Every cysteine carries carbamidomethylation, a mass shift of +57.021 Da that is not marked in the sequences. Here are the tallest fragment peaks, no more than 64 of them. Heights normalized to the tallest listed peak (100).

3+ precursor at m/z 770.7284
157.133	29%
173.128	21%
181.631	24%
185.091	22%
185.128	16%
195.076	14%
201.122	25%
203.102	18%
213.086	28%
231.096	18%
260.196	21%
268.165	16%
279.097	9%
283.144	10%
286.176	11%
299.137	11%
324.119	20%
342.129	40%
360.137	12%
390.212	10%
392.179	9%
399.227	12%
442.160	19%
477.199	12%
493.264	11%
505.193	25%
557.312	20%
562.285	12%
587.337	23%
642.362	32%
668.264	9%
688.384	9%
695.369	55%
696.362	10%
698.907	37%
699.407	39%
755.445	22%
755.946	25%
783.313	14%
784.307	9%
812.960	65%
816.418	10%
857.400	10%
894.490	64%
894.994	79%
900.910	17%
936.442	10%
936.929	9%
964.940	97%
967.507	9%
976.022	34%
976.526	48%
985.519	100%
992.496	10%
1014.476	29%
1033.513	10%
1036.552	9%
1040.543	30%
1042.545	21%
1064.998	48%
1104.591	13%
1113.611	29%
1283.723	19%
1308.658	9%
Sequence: ETEYYDILGIKPEATPTEIK
P(correct): 0.99
PTMs: none
Elemental formula: C105H164N22O36
Monoisotopic mass: 2309.1679 Da
Precursor mass error: -1.9 ppm
Source protein: Protein CAJ1 (CAJ1, P39101)
Residues: 4-23
Precursor neutral mass: 2309.163 Da
Peaks accounted for:
* 203.102 = a2
* 213.086 = b2-H2O
* 231.096 = b2
* 260.196 = y2
* 279.097 = internal YD
* 342.129 = b3-H2O
* 360.137 = b3
* 392.179 = internal YDI
* 442.160 = internal YYD
* 493.264 = y9(2+)
* 505.193 = b4-H2O
* 557.312 = y10(2+)
* 587.337 = y5
* 642.362 = y12(2+)
* 688.384 = y6
* 698.907 = y13(2+)
* 699.407 = y13(2+)+i
* 755.445 = y14(2+)
* 755.946 = y14(2+)+i
* 812.960 = y15(2+)
* 894.490 = y16(2+)
* 894.994 = y16(2+)+i
* 967.507 = y9-H2O
* 976.022 = y17(2+)
* 976.526 = y17(2+)+i
* 985.519 = y9
* 1040.543 = y18(2+)
* 1113.611 = y10
* 1283.723 = y12

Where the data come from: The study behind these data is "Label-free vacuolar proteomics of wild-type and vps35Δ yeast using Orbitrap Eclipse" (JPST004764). The analysed material came from Saccharomyces cerevisiae. Experimental condition: strain: BY4741; material: isolated vacuoles; genotype: vps35 deletion; time: stationary phase. The peptides come from proteins digested with trypsin. The fragmentation method was HCD, and the measurements were made on Orbitrap Eclipse.